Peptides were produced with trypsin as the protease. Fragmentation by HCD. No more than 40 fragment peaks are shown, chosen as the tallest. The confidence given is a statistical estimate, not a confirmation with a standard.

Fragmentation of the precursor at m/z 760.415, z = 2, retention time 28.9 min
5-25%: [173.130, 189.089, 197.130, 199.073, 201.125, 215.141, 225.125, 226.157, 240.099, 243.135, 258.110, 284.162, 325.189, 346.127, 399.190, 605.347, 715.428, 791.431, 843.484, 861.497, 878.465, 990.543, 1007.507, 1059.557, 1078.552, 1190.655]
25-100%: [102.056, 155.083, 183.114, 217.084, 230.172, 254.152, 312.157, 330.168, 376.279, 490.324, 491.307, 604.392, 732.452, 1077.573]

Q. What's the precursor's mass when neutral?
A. Neutral mass: 1518.815 Da; formula: (m/z − 1.00728) × 2.

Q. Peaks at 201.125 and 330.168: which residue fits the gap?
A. Difference 129.043, in line with glutamate (E) (residue mass 129.043).

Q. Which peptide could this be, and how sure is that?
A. ISELSEEQIDK[+229.1629]
Match probability: 0.99
Close rivals: none

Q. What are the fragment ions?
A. immonium E 102.056, a_2 173.130, b_2-H2O 183.114, int SE-CO 189.089, int SE-H2O 199.073, b_2 201.125, int EL-CO 215.141, int SE 217.084, int EL-H2O 225.125, intact tag 230.172, int EQ-H2O 240.099, int EL 243.135, int EQ 258.110, b_3-H2O 312.157, b_3 330.168, int SEE 346.127, y_1 376.279, y_2 491.307, y_3 604.392, y_4-NH3 715.428, y_4 732.452, y_5-H2O 843.484, y_5 861.497, y_6 990.543, y_7-H2O 1059.557, y_7 1077.573, y_8 1190.655